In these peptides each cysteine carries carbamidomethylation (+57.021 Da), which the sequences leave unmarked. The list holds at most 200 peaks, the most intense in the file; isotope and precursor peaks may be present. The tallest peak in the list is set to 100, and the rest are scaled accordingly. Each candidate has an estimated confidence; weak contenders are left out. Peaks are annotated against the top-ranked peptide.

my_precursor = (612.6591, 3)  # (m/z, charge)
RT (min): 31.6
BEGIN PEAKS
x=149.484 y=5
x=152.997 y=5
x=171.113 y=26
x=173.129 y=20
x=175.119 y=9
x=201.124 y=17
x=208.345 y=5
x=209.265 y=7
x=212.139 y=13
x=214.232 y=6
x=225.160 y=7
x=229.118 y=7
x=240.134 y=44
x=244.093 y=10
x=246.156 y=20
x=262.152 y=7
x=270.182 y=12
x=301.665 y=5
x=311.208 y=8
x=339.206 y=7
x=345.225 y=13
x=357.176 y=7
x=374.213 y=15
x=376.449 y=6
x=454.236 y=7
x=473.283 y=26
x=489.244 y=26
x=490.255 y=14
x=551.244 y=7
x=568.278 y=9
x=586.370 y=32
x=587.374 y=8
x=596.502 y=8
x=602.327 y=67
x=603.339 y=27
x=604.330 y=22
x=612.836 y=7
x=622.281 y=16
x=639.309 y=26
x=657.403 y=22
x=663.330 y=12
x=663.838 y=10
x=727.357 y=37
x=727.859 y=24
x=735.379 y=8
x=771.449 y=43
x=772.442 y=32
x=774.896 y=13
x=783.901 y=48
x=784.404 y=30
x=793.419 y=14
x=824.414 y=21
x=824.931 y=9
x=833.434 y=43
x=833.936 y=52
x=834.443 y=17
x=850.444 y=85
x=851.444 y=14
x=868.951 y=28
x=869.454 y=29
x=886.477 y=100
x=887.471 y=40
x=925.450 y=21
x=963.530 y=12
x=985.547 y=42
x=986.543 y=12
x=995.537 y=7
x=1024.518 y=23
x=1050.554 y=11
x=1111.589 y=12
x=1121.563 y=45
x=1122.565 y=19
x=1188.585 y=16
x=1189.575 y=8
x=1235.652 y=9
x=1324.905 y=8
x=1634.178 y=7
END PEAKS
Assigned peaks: 175.119 -> y1, 246.156 -> y2, 374.213 -> y3, 489.244 -> y4, 602.327 -> y5, 301.665 -> y5^2+, 1188.585 -> y11, 663.330 -> y12^2+, 727.357 -> y14^2+, 783.901 -> y15^2+, 833.434 -> y16^2+, 868.951 -> y17^2+, 171.113 -> b2, 270.182 -> b3, 850.444 -> b9, 1121.563 -> b12, 774.896 -> y15-18^2+, 201.124 -> int LD-28, 229.118 -> int LD, 244.093 -> int DQ, 357.176 -> int LDQ, 663.838 -> y12^2+ M+1, 727.859 -> y14^2+ M+1, 784.404 -> y15^2+ M+1, 833.936 -> y16^2+ M+1, 834.443 -> y16^2+ M+2, 851.444 -> b9 M+1, 869.454 -> y17^2+ M+1, 1122.565 -> b12 M+1
Matches:
1. VAVLGAHSDVDGILDQAR, probability 99%
PTMs: none | Elemental formula: C78H130N24O27 | Mass error: +0.9 ppm | Explained intensity: 47% | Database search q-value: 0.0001 | From protein: 1-deoxy-D-xylulose 5-phosphate reductoisomerase (dxr, A0A0D8FWS6) | Residues: 30-47 | Neutral mass: 1834.955 Da

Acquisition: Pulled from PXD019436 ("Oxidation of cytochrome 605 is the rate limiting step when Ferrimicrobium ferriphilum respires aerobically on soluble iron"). Sample source (organism): Ferrimicrobium acidiphilum DSM 19497. Recorded for this sample: strain: DSM 19497; material: cells. Protease used: trypsin. For these measurements the instrument was Orbitrap Fusion and fragmentation was done by HCD.